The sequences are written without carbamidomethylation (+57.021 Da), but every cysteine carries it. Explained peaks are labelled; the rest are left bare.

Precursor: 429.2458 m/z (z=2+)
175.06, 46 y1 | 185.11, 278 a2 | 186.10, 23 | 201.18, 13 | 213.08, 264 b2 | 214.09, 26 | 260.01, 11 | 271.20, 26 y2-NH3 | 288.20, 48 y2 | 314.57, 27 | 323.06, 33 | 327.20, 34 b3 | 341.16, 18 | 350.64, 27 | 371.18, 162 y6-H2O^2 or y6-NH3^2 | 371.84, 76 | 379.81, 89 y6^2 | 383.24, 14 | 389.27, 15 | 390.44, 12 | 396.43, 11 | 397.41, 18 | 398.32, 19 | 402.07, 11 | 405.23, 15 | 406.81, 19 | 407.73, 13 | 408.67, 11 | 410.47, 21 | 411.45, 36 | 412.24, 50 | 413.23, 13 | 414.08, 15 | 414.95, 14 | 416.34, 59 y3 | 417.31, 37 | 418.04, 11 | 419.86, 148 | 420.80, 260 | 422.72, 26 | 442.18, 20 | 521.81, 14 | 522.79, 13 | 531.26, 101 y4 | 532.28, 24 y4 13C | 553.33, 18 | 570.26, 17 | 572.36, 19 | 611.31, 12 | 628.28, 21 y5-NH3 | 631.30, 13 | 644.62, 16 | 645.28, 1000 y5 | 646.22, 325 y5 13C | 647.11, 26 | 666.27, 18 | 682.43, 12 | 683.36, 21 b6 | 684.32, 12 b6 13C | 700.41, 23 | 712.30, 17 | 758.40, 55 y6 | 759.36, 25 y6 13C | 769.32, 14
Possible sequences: {"VLNDQLR": 0.99}
Mods: none
Elemental formula: C36H64N12O12
Theoretical neutral mass: 856.4767 Da
Precursor mass error: +0.4 ppm
Matched intensity: 67%
Bond coverage: 6 of 6
From protein: Uncharacterized protein (CHLRE_06g278255v5, A0A2K3DPC8)
Residues: 139-145
Species: Chlamydomonas reinhardtii
Observed mass: 856.477 Da
Order not fixed by the main ion series: none

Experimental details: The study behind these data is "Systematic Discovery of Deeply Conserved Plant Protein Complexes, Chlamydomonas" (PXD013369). The sample analysed here came from Chlamydomonas reinhardtii. Recorded for this sample: run type: fraction series; strain: UTEX 2337 (cell wall-less); material: whole cells; extract: nuclear extract (CelLytic PN kit); method: size exclusion fractionation (BioSep-SEC-s4000), Orbitrap Fusion; fraction: 14. For digestion, trypsin was used. Fragment m/z values are accurate only to about 0.5.